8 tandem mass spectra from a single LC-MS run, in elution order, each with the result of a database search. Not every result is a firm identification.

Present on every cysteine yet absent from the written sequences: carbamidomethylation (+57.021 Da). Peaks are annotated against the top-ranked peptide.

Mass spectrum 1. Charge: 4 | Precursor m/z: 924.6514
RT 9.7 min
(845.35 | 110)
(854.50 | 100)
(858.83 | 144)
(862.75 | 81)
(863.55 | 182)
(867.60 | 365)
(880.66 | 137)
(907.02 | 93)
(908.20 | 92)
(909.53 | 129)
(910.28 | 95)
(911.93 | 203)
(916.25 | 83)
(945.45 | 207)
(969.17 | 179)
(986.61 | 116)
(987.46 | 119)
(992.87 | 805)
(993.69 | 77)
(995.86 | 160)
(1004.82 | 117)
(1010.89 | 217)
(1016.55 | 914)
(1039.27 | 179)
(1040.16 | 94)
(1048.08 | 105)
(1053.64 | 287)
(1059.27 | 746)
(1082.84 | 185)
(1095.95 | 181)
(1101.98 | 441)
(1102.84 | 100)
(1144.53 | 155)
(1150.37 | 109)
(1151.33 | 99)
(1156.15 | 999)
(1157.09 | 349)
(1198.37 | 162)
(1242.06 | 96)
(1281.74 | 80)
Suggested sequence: no confident match

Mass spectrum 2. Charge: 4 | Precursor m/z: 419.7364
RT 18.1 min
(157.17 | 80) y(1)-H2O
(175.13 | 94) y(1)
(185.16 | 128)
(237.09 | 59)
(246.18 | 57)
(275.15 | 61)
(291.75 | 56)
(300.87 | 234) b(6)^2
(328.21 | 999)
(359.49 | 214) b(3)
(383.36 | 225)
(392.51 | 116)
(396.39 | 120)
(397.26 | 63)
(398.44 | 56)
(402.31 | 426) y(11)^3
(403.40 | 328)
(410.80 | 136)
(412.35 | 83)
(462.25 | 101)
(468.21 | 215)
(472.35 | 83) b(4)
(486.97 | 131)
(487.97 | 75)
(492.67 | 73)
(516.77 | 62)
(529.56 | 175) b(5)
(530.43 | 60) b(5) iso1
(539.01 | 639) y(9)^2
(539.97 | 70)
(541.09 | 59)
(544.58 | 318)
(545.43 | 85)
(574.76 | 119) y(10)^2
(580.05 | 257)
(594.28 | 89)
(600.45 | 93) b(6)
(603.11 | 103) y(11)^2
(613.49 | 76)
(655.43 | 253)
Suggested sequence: RTTLGAN(deam)GVPITYRR
Reliability: very likely
Formula: C72H122N24O22; Calculated mass: 1674.9166 Da

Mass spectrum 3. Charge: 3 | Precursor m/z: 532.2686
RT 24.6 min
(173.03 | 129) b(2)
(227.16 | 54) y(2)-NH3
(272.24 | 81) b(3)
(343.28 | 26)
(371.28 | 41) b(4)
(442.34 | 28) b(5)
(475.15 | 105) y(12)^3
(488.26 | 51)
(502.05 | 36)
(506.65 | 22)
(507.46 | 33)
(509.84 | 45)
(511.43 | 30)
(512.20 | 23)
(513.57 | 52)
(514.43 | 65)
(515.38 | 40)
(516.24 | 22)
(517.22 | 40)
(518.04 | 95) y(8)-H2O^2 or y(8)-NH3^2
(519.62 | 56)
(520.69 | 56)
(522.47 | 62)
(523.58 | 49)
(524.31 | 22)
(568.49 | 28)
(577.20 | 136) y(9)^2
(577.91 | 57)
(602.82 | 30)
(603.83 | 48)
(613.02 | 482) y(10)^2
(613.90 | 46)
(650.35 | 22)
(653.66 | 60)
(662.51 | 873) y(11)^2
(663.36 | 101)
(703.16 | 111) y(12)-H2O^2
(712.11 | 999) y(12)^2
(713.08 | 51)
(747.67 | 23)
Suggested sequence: TAVVATN(deam)HMVYYPK
Reliability: likely

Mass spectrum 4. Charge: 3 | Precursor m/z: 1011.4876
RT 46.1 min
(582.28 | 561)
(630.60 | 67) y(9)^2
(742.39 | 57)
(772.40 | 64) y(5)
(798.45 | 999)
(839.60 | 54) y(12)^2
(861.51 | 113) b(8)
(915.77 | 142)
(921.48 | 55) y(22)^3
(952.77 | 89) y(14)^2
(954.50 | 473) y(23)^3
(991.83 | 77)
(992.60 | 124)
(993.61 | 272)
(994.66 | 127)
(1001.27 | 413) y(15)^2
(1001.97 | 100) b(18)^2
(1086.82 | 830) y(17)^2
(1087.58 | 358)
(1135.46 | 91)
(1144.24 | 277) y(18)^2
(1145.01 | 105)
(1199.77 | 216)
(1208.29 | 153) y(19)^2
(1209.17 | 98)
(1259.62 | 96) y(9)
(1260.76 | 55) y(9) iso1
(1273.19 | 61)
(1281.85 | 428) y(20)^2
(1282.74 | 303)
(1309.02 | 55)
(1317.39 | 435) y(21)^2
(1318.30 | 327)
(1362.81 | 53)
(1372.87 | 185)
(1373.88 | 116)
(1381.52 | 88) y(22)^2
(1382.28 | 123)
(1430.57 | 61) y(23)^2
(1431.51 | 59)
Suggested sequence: TAVQAFQN(deam)GNPPERFDTKEEWLYYK
Reliability: likely
Other candidates: TAVQAFQNGN(deam)PPERFDTKEEWLYYK [long shot]

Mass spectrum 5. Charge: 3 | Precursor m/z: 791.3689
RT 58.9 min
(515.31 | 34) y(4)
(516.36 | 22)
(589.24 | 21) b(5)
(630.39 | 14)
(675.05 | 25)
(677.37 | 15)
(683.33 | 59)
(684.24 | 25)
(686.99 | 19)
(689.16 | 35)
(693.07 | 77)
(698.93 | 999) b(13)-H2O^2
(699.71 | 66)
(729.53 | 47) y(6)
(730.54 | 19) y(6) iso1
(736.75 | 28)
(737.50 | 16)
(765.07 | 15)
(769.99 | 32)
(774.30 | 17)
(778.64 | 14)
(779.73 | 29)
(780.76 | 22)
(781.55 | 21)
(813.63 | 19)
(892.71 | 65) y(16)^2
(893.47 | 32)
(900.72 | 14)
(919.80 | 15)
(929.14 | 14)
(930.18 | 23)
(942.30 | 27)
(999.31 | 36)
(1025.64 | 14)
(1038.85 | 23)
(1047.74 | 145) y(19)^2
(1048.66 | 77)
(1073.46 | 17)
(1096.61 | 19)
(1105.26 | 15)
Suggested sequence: YDPNVSETLSSSPIDVDQVIR + a calcium ion in place of two protons (+37.947 Da) (site open)
Reliability: toss-up

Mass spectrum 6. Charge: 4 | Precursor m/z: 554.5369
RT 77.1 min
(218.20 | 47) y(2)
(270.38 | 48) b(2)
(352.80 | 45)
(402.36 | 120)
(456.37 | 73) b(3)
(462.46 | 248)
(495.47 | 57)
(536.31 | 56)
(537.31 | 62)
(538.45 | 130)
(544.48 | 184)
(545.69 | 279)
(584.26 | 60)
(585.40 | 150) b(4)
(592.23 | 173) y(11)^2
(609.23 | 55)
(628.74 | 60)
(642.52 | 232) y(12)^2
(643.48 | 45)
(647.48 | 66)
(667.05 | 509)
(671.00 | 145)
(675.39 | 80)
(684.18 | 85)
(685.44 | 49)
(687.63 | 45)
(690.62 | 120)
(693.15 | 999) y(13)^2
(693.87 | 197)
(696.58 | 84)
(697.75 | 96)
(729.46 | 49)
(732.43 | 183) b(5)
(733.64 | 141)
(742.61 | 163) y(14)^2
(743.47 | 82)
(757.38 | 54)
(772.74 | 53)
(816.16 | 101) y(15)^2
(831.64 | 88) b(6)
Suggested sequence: LRWEFVTTLLPVFGGNEAK with a calcium ion in place of two protons (+37.947 Da); the site is not settled
Reliability: toss-up

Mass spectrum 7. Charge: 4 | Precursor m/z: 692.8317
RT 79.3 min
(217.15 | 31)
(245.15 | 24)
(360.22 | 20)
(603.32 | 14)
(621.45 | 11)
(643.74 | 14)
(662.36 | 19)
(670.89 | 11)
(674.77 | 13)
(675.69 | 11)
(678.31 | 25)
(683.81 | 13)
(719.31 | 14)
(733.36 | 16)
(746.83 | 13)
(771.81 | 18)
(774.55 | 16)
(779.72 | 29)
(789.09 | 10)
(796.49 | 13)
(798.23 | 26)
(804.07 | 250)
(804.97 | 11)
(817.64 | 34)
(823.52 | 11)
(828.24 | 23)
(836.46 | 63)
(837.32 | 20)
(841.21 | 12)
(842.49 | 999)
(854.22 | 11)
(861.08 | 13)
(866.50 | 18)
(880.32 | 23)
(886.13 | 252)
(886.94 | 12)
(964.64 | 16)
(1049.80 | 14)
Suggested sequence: not identified

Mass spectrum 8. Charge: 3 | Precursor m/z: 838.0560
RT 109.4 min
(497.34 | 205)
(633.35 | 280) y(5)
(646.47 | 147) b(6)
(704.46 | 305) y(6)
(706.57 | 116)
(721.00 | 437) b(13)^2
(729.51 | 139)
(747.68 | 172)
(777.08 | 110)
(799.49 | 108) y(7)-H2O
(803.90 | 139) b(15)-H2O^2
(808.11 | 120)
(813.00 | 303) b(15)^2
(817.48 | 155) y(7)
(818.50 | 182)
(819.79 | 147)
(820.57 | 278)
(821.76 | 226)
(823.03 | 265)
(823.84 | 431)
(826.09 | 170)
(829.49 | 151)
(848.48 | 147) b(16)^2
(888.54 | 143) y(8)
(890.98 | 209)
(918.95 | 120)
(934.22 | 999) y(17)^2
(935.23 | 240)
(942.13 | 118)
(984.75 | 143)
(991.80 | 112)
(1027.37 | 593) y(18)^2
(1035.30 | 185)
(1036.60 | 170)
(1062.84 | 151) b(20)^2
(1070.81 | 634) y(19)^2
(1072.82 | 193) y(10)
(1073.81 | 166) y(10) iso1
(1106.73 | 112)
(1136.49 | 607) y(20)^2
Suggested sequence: AAVMSWPLCEAADALALAEDLTR plus a calcium ion in place of two protons (+37.947 Da), site not determined
Reliability: toss-up

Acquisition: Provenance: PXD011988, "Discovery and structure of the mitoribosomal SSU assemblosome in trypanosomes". The specimen is from Trypanosoma brucei brucei TREU927. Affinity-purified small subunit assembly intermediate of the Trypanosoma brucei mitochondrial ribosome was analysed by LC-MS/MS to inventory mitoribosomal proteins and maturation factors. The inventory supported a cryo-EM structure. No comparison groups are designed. Reduction (TCEP), alkylation (iodoacetamide), Lys-C and trypsin digestion, Sep-Pak tC18 cleanup; LC-MS/MS on LTQ Orbitrap Elite, 120,000 resolution MS1, ion trap fragmentation. Conditions of this sample: strain: TREU927; material: affinity-purified mitoribosomal small subunit assembly intermediate. Proteins were digested with trypsin. Instrument = LTQ Orbitrap Elite. Fragment tolerance: 0.5 m/z.